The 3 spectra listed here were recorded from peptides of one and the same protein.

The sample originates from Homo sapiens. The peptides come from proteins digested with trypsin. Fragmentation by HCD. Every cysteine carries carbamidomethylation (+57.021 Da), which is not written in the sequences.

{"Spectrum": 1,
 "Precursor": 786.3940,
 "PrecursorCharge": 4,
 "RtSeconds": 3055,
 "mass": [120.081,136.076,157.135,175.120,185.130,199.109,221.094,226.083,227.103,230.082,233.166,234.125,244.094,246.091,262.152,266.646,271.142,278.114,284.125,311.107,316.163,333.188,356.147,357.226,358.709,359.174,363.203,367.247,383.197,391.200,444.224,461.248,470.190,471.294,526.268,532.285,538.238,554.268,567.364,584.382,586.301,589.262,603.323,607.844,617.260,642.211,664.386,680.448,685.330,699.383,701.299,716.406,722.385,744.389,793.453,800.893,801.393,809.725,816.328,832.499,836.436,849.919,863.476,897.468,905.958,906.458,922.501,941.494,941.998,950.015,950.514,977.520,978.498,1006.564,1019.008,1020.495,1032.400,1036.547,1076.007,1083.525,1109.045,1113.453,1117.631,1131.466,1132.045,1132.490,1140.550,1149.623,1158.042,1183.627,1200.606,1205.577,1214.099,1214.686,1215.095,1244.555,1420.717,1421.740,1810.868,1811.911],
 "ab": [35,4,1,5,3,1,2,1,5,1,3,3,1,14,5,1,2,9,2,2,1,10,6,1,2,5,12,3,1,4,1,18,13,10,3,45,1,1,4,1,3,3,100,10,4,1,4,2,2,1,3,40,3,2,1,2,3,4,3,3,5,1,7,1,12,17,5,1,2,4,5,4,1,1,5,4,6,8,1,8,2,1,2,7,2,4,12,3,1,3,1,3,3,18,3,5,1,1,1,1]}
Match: YGGIYM(ox)DTDVISIRPIPEENFLAAQASR - 99%
Peak assignments: y(1) +R 175.120, y(2) +S 262.152, y(3) +A 333.188, y(4) +Q 461.248, y(5) +A 532.285, y(5)^2 266.646, y(6) +A 603.323, y(7) +L 716.406, y(7)^2 358.709, y(8) +F 863.476, y(9) +N 977.520, y(17)^2 950.015, y(18)^2 +I 1006.564, b(2) +YG 221.094, b(3) +G 278.114, b(4) +I 391.200, b(5) +Y 554.268, b(6) +M(ox) 701.299, b(7) +D 816.328, b(9) +TD 1032.400, b(10) +V 1131.466, b(11) +I 1244.555, b(14)^2 +SIR 800.893, b(16)^2 +PI 905.958, b(18)^2 +PE 1019.008, b(19)^2 +E 1083.525, b(20)^2 +N 1140.550, y(3)-17 316.163, y(4)-17 444.224, y(6)-17 586.301, y(7)-17 699.383, y(17)-17^2 941.494, b(10)-18 1113.453, b(20)-17^2 1132.045, b(21)-17^2 1205.577, a(4) 363.203, a(5) 526.268, int(LA-28) 157.135, int(LA) 185.130, int(PE-28) 199.109, int(EN-18) 226.083, int(PE) 227.103, int(EN) 244.094, int(AAQ) 271.142, int(YM(ox)) 311.107, int(PEE) 356.147, int(SIR) 357.226, int(IRP) 367.247, int(PEEN) 470.190, int(PEENF) 617.260, F immonium 120.081, Y immonium 136.076, b(14)^2 iso1 801.393, b(16)^2 iso1 906.458, y(17)-17^2 iso1 941.998, y(17)^2 iso1 950.514

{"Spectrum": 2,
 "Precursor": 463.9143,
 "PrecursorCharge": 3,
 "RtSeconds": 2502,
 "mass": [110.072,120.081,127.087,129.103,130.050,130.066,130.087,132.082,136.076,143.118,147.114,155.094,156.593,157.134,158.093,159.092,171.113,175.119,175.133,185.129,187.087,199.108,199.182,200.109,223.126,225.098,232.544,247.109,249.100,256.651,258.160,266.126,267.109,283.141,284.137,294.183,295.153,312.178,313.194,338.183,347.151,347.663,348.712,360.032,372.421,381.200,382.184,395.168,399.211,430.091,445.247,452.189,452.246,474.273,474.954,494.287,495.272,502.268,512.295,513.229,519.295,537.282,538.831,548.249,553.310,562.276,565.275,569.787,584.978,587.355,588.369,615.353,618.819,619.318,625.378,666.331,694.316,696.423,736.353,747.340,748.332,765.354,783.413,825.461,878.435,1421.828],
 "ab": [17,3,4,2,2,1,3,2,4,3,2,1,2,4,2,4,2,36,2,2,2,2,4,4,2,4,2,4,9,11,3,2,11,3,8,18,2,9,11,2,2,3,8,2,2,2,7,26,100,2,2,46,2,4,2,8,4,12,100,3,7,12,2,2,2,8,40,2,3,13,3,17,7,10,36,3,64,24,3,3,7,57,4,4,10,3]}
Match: (ac)-SHQGLEALLSHR - 99%
Peak assignments: y(1) +R 175.119, y(2) +H 312.178, y(2)^2 156.593, y(3) +S 399.211, y(3)^2 200.109, y(4) +L 512.295, y(4)^2 256.651, y(5) +L 625.378, y(5)^2 313.194, y(6) +A 696.423, y(6)^2 348.712, y(7) +E 825.461, b(1) +(ac)-S 130.050, b(2) +H 267.109, b(3) +Q 395.168, b(4) +G 452.189, b(5) +L 565.275, b(5)^2 283.141, b(6) +E 694.316, b(6)^2 347.663, b(7) +A 765.354, b(8) +L 878.435, y(1)-17 158.093, y(2)-17 295.153, y(3)-18 381.200, y(3)-17 382.184, y(4)-18 494.287, y(4)-17 495.272, y(10)-18^2 553.310, b(2)-18 249.100, b(5)-17 548.249, b(7)-18 747.340, b(7)-17 748.332, a(5) 537.282, int(GL-28) 143.118, int(AL-28) 157.134, int(GL) 171.113, int(AL) 185.129, int(SH) 225.098, int(HQ) 266.126, int(LSH) 338.183, H immonium 110.072

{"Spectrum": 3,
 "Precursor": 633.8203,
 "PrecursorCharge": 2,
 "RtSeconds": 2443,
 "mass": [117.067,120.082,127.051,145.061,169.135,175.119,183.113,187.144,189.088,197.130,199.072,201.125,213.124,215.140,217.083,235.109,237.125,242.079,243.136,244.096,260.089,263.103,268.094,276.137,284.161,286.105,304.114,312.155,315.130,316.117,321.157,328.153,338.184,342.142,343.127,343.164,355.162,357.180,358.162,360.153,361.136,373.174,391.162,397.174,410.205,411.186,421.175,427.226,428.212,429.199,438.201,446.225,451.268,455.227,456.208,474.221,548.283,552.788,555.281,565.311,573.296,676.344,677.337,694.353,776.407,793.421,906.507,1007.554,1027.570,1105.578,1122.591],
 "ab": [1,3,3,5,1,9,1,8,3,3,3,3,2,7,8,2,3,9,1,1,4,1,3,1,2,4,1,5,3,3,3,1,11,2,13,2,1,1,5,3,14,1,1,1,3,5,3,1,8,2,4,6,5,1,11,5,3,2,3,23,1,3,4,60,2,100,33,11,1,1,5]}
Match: GSN(deam)TLVENLYR - 99%
Peak assignments: y(1) +R 175.119, y(2) +Y 338.184, y(3) +L 451.268, y(4) +N 565.311, y(5) +E 694.353, y(6) +V 793.421, y(7) +L 906.507, y(8) +T 1007.554, y(9) +N(deam) 1122.591, b(2) +GS 145.061, b(3) +N(deam) 260.089, b(4) +T 361.136, b(5) +L 474.221, y(2)-17 321.157, y(4)-17 548.283, y(5)-18 676.344, y(9)-18^2 552.788, b(2)-18 127.051, b(3)-18 242.079, b(4)-18 343.127, b(5)-18 456.208, b(6)-18 555.281, a(2) 117.067, a(5) 446.225, int(TL-28) 187.144, int(N(deam)T-28) 189.088, int(TL-18) 197.130, int(N(deam)T-18) 199.072, int(TL) 215.140, int(N(deam)T) 217.083, int(EN) 244.096, int(SN(deam)T-18) 286.105, int(SN(deam)T) 304.114, int(VEN) 343.164, int(ENL) 357.180

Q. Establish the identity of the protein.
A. Alpha-1,4-N-acetylglucosaminyltransferase (A4GNT, Q9UNA3).

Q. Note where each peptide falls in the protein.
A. SHQGLEALLSHR (38-49), YGGIYMDTDVISIRPIPEENFLAAQASR (161-188), GSNTLVENLYR (303-313).

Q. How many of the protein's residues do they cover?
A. 51 of its 340 residues (15%).